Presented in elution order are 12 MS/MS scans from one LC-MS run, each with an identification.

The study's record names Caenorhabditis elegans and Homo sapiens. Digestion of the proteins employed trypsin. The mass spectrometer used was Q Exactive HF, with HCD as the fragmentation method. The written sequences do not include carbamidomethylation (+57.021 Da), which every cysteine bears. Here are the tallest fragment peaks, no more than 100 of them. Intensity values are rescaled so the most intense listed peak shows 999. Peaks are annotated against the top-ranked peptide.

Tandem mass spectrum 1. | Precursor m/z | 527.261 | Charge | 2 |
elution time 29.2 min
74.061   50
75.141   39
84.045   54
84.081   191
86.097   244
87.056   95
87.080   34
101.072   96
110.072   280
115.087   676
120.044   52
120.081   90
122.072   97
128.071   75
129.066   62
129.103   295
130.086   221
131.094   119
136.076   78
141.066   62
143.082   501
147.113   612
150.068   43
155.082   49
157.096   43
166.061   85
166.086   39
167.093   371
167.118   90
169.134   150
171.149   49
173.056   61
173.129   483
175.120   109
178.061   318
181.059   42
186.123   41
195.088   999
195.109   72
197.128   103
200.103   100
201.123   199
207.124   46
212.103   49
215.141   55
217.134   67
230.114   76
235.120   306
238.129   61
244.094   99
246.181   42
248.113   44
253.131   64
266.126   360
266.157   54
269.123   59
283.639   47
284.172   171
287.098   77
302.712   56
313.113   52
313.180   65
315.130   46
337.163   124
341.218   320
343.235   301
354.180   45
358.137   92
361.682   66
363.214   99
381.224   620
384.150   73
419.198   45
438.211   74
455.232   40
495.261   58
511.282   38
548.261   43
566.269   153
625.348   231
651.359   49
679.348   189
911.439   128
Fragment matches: 147.11 (y1 +K); 284.17 (y2 +H); 381.22 (y3 +P); 625.35 (y5 +PF); 313.18 (y5^2); 911.44 (y8 +GDN); 143.08 (b2 +AA); 200.10 (b3 +G); 315.13 (b4 +D); 129.10 (y1-H2O); 130.09 (y1-NH3); 363.21 (y3-H2O); 361.68 (y6-NH3^2); 419.20 (y7-NH3^2); 115.09 (a2); 244.09 (int(AGD)); 287.10 (int(GDN)); 358.14 (int(AGDN)); 384.15 (int(GDNP)); 84.08 (immonium K-NH3); 87.06 (immonium N); 110.07 (immonium H); 120.08 (immonium F)
Putative peptide: AAGDNPFPHK
Confidence: 0.99
Alternative assignments: none in contention
Residues the ladder does not order: P6-F7

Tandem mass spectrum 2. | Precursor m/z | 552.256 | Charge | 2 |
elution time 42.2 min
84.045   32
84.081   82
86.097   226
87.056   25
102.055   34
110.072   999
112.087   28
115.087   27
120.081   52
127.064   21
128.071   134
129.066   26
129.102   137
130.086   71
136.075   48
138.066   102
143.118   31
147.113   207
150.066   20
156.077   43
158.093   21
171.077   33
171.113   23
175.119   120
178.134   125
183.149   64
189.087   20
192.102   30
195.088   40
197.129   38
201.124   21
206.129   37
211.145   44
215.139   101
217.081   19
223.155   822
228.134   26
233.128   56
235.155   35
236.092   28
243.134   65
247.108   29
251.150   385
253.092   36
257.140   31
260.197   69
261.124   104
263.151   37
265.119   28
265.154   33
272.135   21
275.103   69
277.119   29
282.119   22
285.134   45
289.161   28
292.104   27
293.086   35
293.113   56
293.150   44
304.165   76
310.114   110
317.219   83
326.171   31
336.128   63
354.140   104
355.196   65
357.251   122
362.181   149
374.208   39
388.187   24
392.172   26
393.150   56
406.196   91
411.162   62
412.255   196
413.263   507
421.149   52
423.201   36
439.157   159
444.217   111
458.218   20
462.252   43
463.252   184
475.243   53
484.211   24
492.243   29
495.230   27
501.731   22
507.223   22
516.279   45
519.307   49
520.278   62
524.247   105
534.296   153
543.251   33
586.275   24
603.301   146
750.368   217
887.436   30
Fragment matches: 175.12 (y1 +R); 289.16 (y2 +N); 475.24 (y3 +W); 603.30 (y4 +Q); 750.37 (y5 +F); 887.44 (y6 +H); 444.22 (y6^2); 501.73 (y7^2 +D); 217.08 (b2 +TD); 354.14 (b3 +H); 158.09 (y1-NH3); 272.14 (y2-NH3); 458.22 (y3-NH3); 586.28 (y4-NH3); 336.13 (b3-H2O); 189.09 (a2); 543.25 (precursor-H2O^2); 84.05 (immonium Q-NH3); 87.06 (immonium N); 110.07 (immonium H); 112.09 (immonium R-NH3); 120.08 (immonium F)
Putative peptide: TDHFQWNR
Confidence: 0.99
Alternative assignments: none in contention
Residues the ladder does not order: none

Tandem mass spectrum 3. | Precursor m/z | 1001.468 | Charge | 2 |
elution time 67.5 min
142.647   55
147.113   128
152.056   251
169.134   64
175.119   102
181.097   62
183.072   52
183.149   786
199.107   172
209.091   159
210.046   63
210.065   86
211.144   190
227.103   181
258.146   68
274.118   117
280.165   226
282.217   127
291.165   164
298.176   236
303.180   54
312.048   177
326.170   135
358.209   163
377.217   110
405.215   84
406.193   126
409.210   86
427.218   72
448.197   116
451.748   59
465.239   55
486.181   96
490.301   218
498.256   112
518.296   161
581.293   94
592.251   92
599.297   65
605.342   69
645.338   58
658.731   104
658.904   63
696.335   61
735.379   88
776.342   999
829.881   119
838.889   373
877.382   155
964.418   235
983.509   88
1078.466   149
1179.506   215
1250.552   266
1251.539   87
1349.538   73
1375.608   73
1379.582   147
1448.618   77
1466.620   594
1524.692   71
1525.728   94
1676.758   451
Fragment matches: 147.11 (y1 +K); 291.17 (y3 +GS); 406.19 (y4 +D); 592.25 (y6 +GE); 776.34 (y8 +PS); 877.38 (y9 +T); 964.42 (y10 +S); 1078.47 (y11 +N); 1179.51 (y12 +T); 1250.55 (y13 +A); 1379.58 (y14 +E); 1466.62 (y15 +S); 1676.76 (y17 +PI); 838.89 (y17^2); 227.10 (b2 +EP); 326.17 (b3 +V); 1448.62 (y15-H2O); 829.88 (y17-H2O^2); 209.09 (b2-H2O); 405.22 (b4-H2O); 518.30 (b5-H2O); 199.11 (a2); 298.18 (a3); 183.15 (int(PI-CO)); 211.14 (int(PI)); 427.22 (int(PISE)); 486.18 (int(PSGED)); 498.26 (int(PISEA))
Putative peptide: EPVPISEATNSTPSGEDGSK
Confidence: 0.99
Alternative assignments: none in contention
Residues the ladder does not order: E1-P2, P4-I5, P13-S14, G15-E16, G18-S19

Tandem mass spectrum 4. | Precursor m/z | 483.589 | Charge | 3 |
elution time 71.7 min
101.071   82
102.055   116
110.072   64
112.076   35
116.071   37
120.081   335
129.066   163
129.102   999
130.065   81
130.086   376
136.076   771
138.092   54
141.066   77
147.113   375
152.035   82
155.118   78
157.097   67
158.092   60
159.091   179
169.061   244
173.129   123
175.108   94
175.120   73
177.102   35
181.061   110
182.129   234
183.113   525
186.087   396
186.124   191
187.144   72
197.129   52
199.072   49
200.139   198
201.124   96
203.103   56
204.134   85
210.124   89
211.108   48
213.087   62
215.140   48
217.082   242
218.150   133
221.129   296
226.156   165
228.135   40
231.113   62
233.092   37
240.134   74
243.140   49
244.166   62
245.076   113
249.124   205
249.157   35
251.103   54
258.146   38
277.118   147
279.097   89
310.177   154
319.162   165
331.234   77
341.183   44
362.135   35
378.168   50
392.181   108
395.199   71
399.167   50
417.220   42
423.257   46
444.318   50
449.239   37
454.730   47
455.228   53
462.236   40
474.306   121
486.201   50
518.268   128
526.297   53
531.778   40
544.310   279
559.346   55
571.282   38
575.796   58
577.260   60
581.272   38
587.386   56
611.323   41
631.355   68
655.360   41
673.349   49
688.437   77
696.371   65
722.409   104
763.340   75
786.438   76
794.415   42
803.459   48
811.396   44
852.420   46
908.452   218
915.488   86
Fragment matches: 147.11 (y1 +K); 310.18 (y2 +Y); 423.26 (y3 +L); 696.37 (y5 +WS); 811.40 (y6 +D); 908.45 (y7 +P); 454.73 (y7^2); 575.80 (y10^2 +GGK); 611.32 (y11^2 +A); 228.14 (b2 +QV); 129.10 (y1-H2O); 130.09 (y1-NH3); 210.12 (b2-H2O); 211.11 (b2-NH3); 101.07 (a1); 200.14 (a2); 186.09 (int(AGG)); 341.18 (int(KPD)); 399.17 (int(PDW)); 486.20 (int(PDWS)); 136.08 (immonium Y); 159.09 (immonium W); 455.23 (y7^2 iso1)
Putative peptide: QVAGGKPDWSLYK
Confidence: 0.99
Alternative assignments: none in contention
Residues the ladder does not order: Q1-V2, G4-K6, W9-S10

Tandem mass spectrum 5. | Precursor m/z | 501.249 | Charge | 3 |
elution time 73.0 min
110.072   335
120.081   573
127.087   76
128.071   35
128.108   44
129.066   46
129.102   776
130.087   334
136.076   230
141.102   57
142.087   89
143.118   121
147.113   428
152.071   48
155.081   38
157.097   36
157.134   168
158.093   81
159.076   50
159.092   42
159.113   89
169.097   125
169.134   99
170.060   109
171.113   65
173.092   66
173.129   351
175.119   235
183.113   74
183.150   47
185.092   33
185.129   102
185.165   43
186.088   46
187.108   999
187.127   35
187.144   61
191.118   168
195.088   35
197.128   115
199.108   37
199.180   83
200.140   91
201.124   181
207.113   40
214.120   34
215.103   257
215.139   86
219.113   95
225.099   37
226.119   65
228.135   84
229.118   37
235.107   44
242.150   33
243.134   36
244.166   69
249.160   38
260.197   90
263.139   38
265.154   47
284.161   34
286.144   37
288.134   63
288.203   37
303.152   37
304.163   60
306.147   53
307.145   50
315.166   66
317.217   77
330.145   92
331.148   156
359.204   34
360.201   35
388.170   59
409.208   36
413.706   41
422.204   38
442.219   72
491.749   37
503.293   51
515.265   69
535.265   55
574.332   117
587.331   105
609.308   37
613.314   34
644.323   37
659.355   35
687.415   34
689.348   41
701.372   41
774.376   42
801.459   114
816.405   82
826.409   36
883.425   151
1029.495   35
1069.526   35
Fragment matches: 147.11 (y1 +K); 260.20 (y2 +I); 317.22 (y3 +G); 159.11 (y3^2); 689.35 (y6 +EQD); 826.41 (y7 +H); 413.71 (y7^2); 883.43 (y8 +G); 442.22 (y8^2); 491.75 (y9^2 +V); 1069.53 (y10 +S); 535.27 (y10^2); 644.32 (y12^2 +AF); 215.10 (b2 +DV); 286.14 (b3 +A); 129.10 (y1-H2O); 130.09 (y1-NH3); 187.11 (a2); 288.13 (int(AFS-H2O)); 306.15 (int(AFS)); 110.07 (immonium H); 120.08 (immonium F)
Putative peptide: DVAFSVGHEQDGIK
Confidence: 0.99
Alternative assignments: none in contention
Residues the ladder does not order: D1-V2, E9-D11

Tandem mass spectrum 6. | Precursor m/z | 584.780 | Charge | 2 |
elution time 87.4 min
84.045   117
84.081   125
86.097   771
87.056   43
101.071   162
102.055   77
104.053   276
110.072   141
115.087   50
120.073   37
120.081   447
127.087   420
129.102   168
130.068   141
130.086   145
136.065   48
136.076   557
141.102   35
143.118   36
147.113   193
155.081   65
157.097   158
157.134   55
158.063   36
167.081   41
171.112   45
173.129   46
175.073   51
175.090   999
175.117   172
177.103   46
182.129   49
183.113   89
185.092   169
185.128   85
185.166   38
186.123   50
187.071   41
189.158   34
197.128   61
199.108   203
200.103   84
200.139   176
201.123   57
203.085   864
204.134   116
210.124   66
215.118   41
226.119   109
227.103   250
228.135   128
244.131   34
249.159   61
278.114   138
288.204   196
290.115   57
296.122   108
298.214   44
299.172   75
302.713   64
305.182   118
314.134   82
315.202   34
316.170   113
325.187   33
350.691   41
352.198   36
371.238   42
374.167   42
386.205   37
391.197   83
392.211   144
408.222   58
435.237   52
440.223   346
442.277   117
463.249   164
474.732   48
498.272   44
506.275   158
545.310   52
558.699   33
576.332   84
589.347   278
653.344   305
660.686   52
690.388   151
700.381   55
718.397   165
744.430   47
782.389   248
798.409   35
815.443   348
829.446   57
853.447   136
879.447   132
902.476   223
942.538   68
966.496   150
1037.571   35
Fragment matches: 175.12 (y1 +R); 288.20 (y2 +L); 435.24 (y3 +M[+15.9949]); 506.28 (y4 +A); 653.34 (y5 +F); 782.39 (y6 +E); 879.45 (y7 +P); 440.22 (y7^2); 203.09 (b2 +AM); 290.12 (b3 +S); 371.24 (y3-CH4SO); 442.28 (y4-CH4SO); 589.35 (y5-CH4SO); 815.44 (y7-CH4SO); 408.22 (y7-CH4SO^2); 902.48 (y8-CH4SO); 474.73 (y8-H2O^2); 175.09 (a2); 296.12 (int(SPE-H2O)); 314.13 (int(SPE)); 84.05 (immonium E-H2O); 86.10 (immonium L/I); 102.06 (immonium E); 104.05 (immonium M); 120.08 (immonium F)
Putative peptide: AMSPEFAM[+15.9949]LR
Confidence: 0.99
Alternative assignments: none in contention
Residues the ladder does not order: A1-M2
Probably mixed in: MALYNIASTGK/2 at m/z 584.81, with 147.11 (y1); 204.13 (y2); 305.18 (y3); 316.17 (b3); 392.21 (y4); 463.25 (y5); 576.33 (y6); 853.45 (y8)

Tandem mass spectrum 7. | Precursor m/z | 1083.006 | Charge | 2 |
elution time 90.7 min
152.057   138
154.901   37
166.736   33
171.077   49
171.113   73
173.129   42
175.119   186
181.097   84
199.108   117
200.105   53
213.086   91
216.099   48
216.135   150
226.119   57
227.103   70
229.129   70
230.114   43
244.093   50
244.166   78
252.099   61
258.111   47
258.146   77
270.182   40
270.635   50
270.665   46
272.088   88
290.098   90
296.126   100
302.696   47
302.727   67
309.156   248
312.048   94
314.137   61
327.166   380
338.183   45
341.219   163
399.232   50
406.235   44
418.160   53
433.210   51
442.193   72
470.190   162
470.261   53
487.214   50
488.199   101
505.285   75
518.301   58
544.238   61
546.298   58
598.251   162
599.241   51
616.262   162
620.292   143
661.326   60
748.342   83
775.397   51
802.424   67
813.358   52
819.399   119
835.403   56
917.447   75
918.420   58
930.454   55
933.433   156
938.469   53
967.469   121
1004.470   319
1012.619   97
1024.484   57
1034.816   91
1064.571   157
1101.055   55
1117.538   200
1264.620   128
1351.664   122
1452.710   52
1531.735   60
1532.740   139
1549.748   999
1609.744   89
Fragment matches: 620.29 (y5); 748.34 (y6 +Q); 819.40 (y7 +A); 933.43 (y8 +N); 1004.47 (y9 +A); 1117.54 (y10 +I); 1264.62 (y11 +F); 1351.66 (y12 +S); 1452.71 (y13 +T); 1549.75 (y14 +P); 775.40 (y14^2); 938.47 (y17^2 +PTQ); 290.10 (b3 +SSD); 488.20 (b5 +PT); 616.26 (b6 +Q); 258.15 (y2-H2O); 1531.74 (y14-H2O); 1532.74 (y14-NH3); 272.09 (b3-H2O); 470.19 (b5-H2O); 598.25 (b6-H2O); 599.24 (b6-NH3); 171.11 (int(PT-CO)); 181.10 (int(PT-H2O)); 199.11 (int(PT)); 200.11 (int(AQ)); 213.09 (int(DP)); 216.10 (int(QS)); 226.12 (int(QP)); 230.11 (int(TQ)); 258.11 (int(QE)); 296.13 (int(DPT-H2O)); 309.16 (int(PTQ-H2O)); 314.14 (int(DPT)); 327.17 (int(PTQ)); 433.21 (int(PTSF)); 442.19 (int(DPTQ)); 546.30 (int(PTSFI))
Putative peptide: SSDPTQPTSFIANAQSQEEK
Confidence: 0.99
Alternative assignments: none in contention
Residues the ladder does not order: S1-D3, P4-T5, S16-K20

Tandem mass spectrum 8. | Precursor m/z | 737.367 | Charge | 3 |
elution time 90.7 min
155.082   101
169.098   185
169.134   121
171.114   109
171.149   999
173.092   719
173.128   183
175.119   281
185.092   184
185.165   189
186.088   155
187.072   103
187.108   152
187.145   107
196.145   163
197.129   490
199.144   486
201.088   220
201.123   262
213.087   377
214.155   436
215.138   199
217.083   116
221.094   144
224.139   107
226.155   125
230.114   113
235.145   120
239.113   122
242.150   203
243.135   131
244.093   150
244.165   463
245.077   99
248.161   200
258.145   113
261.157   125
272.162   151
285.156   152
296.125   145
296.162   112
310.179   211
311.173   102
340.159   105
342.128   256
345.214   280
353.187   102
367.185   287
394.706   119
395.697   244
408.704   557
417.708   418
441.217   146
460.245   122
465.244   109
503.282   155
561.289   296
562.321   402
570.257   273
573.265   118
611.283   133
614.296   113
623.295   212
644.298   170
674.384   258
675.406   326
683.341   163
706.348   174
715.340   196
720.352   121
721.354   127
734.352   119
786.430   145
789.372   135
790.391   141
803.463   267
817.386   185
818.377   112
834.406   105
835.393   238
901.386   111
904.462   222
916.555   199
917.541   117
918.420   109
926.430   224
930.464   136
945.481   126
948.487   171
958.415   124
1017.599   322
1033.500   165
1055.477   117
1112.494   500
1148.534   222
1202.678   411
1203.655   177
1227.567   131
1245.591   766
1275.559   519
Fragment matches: 244.17 (y2 +PK); 345.21 (y3 +T); 460.25 (y4 +D); 561.29 (y5 +T); 674.38 (y6 +L); 904.46 (y8 +TE); 1033.50 (y9 +E); 1148.53 (y10 +D); 1245.59 (y11 +P); 623.30 (y11^2); 242.15 (b2 +QL); 226.16 (y2-H2O); 1227.57 (y11-H2O); 614.30 (y11-H2O^2); 721.35 (y13-H2O^2); 790.39 (y14-NH3^2); 224.14 (b2-H2O); 296.16 (b3-NH3); 734.35 (b7-NH3); 367.19 (b7-H2O^2); 834.41 (b8-H2O); 835.39 (b8-NH3); 417.71 (b8-H2O^2); 948.49 (b9-NH3); 214.16 (a2); 342.13 (int(PDE))
Putative peptide: QLAEATHTIPDETELTDTPK
Confidence: 0.99
Alternative assignments: none in contention
Residues the ladder does not order: Q1-L2, A3-I9, T13-E14, P19-K20
Probably mixed in: VVYGENEIEMYK/2 at m/z 737.35, with 199.14 (b2); 310.18 (y2); 441.22 (y3); 570.26 (y4); 683.34 (y5); 926.43 (y7); 1055.48 (y8); 1112.49 (y9); 1275.56 (y10)

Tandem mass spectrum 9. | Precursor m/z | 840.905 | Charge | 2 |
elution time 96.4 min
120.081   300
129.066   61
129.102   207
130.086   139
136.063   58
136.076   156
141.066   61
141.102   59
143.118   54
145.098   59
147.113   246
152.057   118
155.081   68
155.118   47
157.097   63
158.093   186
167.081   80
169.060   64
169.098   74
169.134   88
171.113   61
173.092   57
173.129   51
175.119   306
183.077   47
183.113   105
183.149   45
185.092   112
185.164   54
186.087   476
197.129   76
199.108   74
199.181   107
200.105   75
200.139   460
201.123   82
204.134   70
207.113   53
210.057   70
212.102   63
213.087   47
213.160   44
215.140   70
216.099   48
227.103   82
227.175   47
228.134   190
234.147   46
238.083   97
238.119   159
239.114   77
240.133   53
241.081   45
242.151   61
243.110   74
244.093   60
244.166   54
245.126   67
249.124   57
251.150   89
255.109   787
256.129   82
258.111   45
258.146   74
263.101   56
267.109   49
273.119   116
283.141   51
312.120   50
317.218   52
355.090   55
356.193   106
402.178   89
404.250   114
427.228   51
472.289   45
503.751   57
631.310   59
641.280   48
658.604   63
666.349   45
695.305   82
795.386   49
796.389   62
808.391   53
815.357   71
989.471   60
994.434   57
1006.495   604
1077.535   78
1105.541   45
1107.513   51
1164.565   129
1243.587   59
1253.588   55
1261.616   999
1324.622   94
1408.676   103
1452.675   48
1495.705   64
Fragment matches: 175.12 (y1 +R); 695.31 (y5); 808.39 (y6 +I); 1006.50 (y8 +PT); 503.75 (y8^2); 1077.54 (y9 +A); 1164.57 (y10 +S); 1261.62 (y11 +P); 631.31 (y11^2); 1408.68 (y12 +F); 1495.71 (y13 +S); 186.09 (b2 +NA); 273.12 (b3 +S); 989.47 (y8-NH3); 169.06 (b2-NH3); 255.11 (b3-H2O); 402.18 (b4-H2O); 158.09 (a2); 245.13 (a3); 141.10 (int(AP-CO)); 157.10 (int(PS-CO)); 167.08 (int(PS-H2O)); 169.10 (int(AP)); 171.11 (int(PT-CO)); 185.09 (int(PS)); 197.13 (int(TI-H2O)); 199.11 (int(PT)); 200.14 (int(IN-CO)); 215.14 (int(TI)); 216.10 (int(NE-CO)); 228.13 (int(IN)); 238.12 (int(PSA-H2O)); 244.09 (int(NE)); 256.13 (int(PSA)); 120.08 (immonium F); 136.08 (immonium Y)
Putative peptide: NASFPSAPTINYNER
Confidence: 0.99
Alternative assignments: none in contention
Residues the ladder does not order: N1-A2, P8-T9, N11-E14

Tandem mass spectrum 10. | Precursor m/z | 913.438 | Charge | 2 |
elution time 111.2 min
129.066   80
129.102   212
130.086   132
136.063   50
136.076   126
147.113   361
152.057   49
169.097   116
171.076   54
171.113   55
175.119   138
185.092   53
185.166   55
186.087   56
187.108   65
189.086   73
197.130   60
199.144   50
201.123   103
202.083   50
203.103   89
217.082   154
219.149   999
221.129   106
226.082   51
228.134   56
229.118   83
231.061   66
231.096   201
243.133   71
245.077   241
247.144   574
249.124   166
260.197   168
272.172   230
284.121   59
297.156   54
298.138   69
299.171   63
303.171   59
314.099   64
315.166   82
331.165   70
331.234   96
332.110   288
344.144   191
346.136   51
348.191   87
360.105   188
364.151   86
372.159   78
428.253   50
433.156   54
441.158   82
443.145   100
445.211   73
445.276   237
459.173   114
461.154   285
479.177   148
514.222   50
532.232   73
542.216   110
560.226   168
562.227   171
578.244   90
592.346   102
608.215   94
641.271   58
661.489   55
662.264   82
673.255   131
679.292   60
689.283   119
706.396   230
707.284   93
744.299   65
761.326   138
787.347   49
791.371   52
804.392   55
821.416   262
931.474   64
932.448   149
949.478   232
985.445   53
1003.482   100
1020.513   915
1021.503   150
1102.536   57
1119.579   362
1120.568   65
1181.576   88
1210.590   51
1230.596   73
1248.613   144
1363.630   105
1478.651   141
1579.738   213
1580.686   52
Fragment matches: 147.11 (y1 +K); 260.20 (y2 +L); 331.23 (y3 +A); 445.28 (y4 +N); 592.35 (y5 +F); 706.40 (y6 +N); 821.42 (y7 +D); 949.48 (y8 +Q); 1020.51 (y9 +A); 1119.58 (y10 +V); 1248.61 (y11 +E); 1579.74 (y14 +TDD); 247.14 (b2 +VF); 348.19 (b3 +T); 578.24 (b5 +DD); 707.28 (b6 +E); 129.10 (y1-H2O); 130.09 (y1-NH3); 428.25 (y4-NH3); 804.39 (y7-NH3); 931.47 (y8-H2O); 932.45 (y8-NH3); 1003.48 (y9-NH3); 1230.60 (y11-H2O); 445.21 (b4-H2O); 689.28 (b6-H2O); 219.15 (a2); 679.29 (a6); 171.11 (int(VA)); 186.09 (int(NA)); 189.09 (int(TD-CO)); 201.12 (int(EV-CO)); 217.08 (int(TD)); 221.13 (int(FT-CO)); 229.12 (int(EV)); 231.06 (int(DD)); 245.08 (int(DE)); 249.12 (int(FT)); 299.17 (int(VAQ)); 314.10 (int(TDD-H2O)); 332.11 (int(TDD)); 344.14 (int(DEV)); 360.11 (int(DDE)); 364.15 (int(FTD)); 459.17 (int(DDEV)); 461.15 (int(TDDE)); 479.18 (int(FTDD))
Putative peptide: VFTDDEVAQDNFNALK
Confidence: 0.99
Alternative assignments: none in contention
Residues the ladder does not order: V1-F2

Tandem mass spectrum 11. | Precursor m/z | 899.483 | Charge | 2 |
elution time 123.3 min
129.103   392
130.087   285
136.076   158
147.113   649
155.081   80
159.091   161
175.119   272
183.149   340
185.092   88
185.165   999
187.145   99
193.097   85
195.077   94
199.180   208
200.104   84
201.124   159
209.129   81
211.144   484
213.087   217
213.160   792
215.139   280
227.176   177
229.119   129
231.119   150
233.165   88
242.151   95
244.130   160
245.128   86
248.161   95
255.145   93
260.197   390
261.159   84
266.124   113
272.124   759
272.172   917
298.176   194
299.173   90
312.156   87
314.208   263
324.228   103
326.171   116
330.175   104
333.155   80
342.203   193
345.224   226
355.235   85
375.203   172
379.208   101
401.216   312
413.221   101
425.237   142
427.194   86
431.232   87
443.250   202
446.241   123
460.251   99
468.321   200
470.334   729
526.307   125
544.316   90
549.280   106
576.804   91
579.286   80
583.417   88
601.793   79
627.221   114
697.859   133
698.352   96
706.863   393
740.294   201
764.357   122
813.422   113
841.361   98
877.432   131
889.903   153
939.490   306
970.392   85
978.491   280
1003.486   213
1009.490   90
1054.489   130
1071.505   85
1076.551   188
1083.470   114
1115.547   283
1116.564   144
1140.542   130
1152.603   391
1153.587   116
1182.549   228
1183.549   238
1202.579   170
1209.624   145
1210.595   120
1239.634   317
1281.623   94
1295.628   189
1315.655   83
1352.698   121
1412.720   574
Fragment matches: 175.12 (y1 +R); 813.42 (y7); 1152.60 (y10 +PIE); 576.80 (y10^2); 1239.63 (y11 +S); 261.16 (b2 +IF); 375.20 (b3 +N); 446.24 (b4 +A); 233.17 (a2)
Putative peptide: IFNALSPIEHATIESR
Confidence: 0.90
Alternative assignments: none in contention
Residues the ladder does not order: I1-F2, P7-E9, H10-S15
Probably mixed in: GDVLPLSHTITFDEPR/2 at m/z 898.96, with 272.12 (b3); 272.17 (y2); 401.22 (y3); 764.36 (y6); 978.49 (y8); 1115.55 (y9); 1202.58 (y10); 1412.72 (y12)

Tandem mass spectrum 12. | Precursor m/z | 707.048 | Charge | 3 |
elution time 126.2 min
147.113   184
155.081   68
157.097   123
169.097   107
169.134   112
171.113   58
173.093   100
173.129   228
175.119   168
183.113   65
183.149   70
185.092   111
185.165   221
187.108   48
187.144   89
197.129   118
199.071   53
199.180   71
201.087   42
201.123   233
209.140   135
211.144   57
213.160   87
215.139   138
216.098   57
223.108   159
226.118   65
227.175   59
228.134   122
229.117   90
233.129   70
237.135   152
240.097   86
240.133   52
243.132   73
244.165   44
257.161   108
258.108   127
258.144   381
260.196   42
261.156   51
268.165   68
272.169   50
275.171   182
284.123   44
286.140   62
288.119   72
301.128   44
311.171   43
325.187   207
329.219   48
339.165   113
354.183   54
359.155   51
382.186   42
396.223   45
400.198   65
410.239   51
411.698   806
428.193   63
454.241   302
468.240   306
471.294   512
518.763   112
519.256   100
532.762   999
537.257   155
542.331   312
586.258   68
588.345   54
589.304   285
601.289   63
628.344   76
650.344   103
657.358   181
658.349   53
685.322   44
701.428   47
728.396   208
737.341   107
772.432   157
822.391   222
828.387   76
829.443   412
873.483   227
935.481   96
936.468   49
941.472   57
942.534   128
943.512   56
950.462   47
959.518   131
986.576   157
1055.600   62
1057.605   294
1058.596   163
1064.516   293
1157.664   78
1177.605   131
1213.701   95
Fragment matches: 147.11 (y1 +K); 275.17 (y2 +Q); 471.29 (y4 +PV); 542.33 (y5 +A); 657.36 (y6 +D); 728.40 (y7 +A); 829.44 (y8 +T); 942.53 (y9 +L); 1055.60 (y10 +L); 237.14 (b2 +HV); 400.20 (b3 +Y); 537.26 (b4 +H); 650.34 (b5 +L); 354.18 (b6^2 +G); 822.39 (b7 +D); 411.70 (b7^2); 935.48 (b8 +I); 468.24 (b8^2); 1064.52 (b9 +E); 532.76 (b9^2); 1177.61 (b10 +L); 589.30 (b10^2); 257.16 (y2-H2O); 258.14 (y2-NH3); 382.19 (b3-H2O); 209.14 (a2); 155.08 (int(TA-H2O)); 169.10 (int(AP)); 169.13 (int(PV-CO)); 171.11 (int(LG)); 173.09 (int(TA)); 187.14 (int(LT-CO)); 197.13 (int(PV)); 199.18 (int(LL-CO)); 201.12 (int(DI-CO)); 215.14 (int(LT)); 227.18 (int(LL)); 228.13 (int(VQ)); 229.12 (int(DI)); 243.13 (int(IE)); 258.11 (int(ADA)); 268.17 (int(APV)); 284.12 (int(DAP)); 286.14 (int(LGD)); 288.12 (int(TAD)); 301.13 (int(YH)); 325.19 (int(PVQ)); 359.16 (int(TADA)); 396.22 (int(APVQ))
Putative peptide: HVYHLGDIELLTADAPVQK
Confidence: 0.99
Alternative assignments: none in contention
Residues the ladder does not order: H1-V2, P16-V17